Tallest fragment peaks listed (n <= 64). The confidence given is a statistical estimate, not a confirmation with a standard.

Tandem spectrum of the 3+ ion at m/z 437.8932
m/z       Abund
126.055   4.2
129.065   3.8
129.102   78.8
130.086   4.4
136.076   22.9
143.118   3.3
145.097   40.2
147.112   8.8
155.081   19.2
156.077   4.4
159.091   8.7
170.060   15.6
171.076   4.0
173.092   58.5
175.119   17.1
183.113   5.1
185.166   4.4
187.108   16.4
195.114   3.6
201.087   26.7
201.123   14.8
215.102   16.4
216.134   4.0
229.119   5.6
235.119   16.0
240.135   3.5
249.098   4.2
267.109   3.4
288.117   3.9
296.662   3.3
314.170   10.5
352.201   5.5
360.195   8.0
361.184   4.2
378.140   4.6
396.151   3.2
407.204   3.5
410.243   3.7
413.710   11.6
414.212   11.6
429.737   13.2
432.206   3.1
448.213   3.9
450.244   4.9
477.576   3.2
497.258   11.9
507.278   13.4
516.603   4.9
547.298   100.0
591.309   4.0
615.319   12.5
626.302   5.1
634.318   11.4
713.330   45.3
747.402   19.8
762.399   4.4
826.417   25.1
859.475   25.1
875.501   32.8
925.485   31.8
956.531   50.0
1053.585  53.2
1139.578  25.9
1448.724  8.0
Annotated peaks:
145.097  a2
155.081  b2-H2O
173.092  b2
175.119  y1
288.117  b3
314.170  internal-DVV
360.195  y3
413.710  y7^2
414.212  y7^2+i
497.258  y4
626.302  y5
713.330  y6
826.417  y7
925.485  y8
1139.578  y10
Hits:
- TADVVLSEHGQR	99%
Modifications: none | Chemical formula: C54H90N18O20 | Error: -0.1 ppm | Explained intensity: 32% | Cleavages seen: 9 of 11 | From protein: Actin-related protein 2/3 complex subunit (NEMVEDRAFT_v1g236117, A7SZA7) | Protein's organism: Nematostella vectensis | Specificity: one end was not made by the enzyme | Order not fixed by the main ion series: T1-A2, G10-Q11

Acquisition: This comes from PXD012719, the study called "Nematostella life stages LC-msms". Sample: Nematostella vectensis. The enzyme used for digestion was trypsin. Spectra were acquired on Q Exactive. Where isotope peaks gave a fragment's charge, it was converted to its singly charged m/z.